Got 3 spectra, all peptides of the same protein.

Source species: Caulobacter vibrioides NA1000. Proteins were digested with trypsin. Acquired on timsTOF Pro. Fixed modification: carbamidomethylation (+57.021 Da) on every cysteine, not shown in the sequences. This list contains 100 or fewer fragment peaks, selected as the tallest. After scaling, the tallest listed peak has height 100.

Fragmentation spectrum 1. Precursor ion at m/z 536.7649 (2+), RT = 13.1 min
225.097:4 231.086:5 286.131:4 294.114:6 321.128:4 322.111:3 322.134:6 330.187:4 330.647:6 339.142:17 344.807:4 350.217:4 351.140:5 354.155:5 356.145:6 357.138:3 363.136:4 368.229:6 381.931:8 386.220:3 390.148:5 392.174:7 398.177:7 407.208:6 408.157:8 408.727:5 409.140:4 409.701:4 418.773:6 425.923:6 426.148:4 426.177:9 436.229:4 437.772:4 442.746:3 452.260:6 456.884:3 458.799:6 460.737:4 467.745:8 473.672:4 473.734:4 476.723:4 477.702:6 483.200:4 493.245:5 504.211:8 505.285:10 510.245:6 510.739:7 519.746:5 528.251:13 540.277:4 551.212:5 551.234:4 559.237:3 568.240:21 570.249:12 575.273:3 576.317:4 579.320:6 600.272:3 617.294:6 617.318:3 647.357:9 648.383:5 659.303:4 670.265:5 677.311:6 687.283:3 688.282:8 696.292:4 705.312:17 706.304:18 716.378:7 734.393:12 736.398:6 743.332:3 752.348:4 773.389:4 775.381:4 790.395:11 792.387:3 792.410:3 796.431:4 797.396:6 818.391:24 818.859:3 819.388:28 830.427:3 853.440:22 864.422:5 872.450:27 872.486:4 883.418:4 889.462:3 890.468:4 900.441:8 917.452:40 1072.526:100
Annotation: y3 (368.23), y4 (505.29), y5 (576.32), y6 (647.36), y7 (734.39), y8++ (436.23), y9++ (493.25), b3 (339.14), b4 (426.18), b6 (568.24), b7 (705.31), b8 (818.39), b8++ (409.70), b9 (917.45), y3-H2O (350.22), y7-H2O (716.38), y8-H2O (853.44), b3-H2O (321.13), b3-NH3 (322.11), b4-H2O (408.16), b4-NH3 (409.14), b6-NH3 (551.21), b7-H2O (687.28), b7-NH3 (688.28), b9-NH3 (900.44), a4 (398.18), a7 (677.31), a8 (790.40), a9 (889.46), precursor-NH3++ (528.25), precursor (1072.53)
Proposed peptides:
- SNHSAAHLVH (confidence 0.99)

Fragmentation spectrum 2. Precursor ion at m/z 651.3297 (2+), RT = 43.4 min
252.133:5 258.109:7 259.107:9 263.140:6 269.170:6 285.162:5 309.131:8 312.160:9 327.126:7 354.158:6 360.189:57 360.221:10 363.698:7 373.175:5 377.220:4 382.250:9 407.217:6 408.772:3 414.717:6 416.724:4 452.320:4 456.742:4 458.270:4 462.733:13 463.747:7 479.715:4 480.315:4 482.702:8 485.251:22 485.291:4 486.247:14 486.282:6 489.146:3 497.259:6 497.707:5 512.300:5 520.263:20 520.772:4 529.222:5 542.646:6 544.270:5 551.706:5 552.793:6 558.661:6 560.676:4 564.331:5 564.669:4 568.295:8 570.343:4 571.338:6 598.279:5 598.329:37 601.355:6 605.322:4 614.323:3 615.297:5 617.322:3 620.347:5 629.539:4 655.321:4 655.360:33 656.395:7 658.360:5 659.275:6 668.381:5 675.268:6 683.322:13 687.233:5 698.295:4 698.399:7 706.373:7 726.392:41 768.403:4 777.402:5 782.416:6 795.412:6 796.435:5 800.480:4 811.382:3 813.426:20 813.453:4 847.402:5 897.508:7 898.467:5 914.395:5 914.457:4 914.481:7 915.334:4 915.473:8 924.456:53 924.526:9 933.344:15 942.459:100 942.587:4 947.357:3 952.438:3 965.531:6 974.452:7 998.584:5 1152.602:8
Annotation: y2 (263.14), y3 (360.19), b4 (485.25), b5 (598.33), b6 (655.36), b7 (726.39), b7++ (363.70), b8 (813.43), b8++ (407.22), b9 (942.46), b10++ (520.26), b11 (1152.60), b3-H2O (354.16), b8-H2O (795.41), b9-H2O (924.46), b9-H2O++ (462.73), a5 (570.34), a7 (698.40)
Proposed peptides:
- HAYLLGASEPLM (confidence 0.99)

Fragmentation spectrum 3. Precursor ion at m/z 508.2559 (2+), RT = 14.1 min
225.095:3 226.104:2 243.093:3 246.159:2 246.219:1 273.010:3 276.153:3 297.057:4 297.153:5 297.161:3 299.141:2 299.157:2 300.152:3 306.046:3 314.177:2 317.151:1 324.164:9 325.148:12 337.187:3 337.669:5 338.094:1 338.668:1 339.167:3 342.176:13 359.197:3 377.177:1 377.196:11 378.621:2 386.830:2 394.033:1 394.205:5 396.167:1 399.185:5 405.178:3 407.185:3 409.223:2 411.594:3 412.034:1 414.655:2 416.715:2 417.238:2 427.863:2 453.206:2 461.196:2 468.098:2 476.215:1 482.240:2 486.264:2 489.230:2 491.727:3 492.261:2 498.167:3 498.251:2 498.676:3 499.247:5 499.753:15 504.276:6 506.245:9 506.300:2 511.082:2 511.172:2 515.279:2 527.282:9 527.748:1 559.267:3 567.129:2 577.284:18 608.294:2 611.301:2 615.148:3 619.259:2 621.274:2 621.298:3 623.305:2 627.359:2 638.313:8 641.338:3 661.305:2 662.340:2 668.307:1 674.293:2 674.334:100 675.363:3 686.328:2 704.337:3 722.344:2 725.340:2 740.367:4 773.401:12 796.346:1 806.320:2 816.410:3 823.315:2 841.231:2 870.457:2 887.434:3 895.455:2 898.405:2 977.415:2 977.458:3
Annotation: y2 (276.15), y3 (377.20), y4 (506.25), y5 (577.28), y6 (674.33), y6++ (337.67), y7 (773.40), y8 (887.43), b3 (342.18), b7 (740.37), y3-H2O (359.20), y5-H2O (559.27), b2-H2O (225.10), b3-H2O (324.16), b3-NH3 (325.15), b5-H2O (492.26), b6-H2O (621.30), b7-H2O (722.34), a3 (314.18), precursor-H2O++ (499.25), int(PAET) (399.19), int(PAETK) (527.28)
Proposed peptides:
- QNVPAETKE (confidence 0.99)

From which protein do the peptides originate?
Alanine--tRNA ligase (alaS, Q9A5C1).

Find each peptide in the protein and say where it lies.
HAYLLGASEPLM (312-323), SNHSAAHLVH (561-570), QNVPAETKE (621-629).

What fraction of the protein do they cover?
The peptides include 31 of the 880 residues of the protein (4%).